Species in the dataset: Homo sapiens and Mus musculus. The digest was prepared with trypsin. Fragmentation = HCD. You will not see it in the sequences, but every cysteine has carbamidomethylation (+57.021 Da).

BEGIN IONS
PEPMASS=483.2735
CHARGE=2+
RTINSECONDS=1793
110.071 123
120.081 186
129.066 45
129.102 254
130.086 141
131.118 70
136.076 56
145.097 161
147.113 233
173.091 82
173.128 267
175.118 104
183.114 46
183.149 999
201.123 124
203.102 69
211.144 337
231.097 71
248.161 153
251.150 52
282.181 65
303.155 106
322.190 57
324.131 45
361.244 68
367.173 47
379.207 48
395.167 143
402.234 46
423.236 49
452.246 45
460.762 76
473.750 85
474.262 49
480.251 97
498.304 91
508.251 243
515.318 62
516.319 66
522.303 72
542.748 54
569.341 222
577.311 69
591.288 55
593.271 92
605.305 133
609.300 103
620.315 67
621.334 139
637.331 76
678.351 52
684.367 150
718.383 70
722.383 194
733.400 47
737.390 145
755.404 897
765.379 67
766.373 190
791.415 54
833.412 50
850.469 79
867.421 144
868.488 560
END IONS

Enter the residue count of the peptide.
It contains 9 residues.

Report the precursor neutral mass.
Taking the proton mass 1.00728 off the m/z and then multiplying by 2 gives 964.532 Da.

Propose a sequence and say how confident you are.
IPEGATHIK
Chance of being right: 0.95
Other contenders: none

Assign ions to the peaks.
147.113 y1 +K | 498.304 y4 +THI | 569.341 y5 +A | 755.404 y7 +EG | 211.144 b2 +IP | 129.102 y1-H2O | 130.086 y1-NH3 | 737.390 y7-H2O | 183.149 a2 | 367.173 GATH internal | 423.236 ATHI internal | 593.271 PEGATH internal | 110.071 imm. H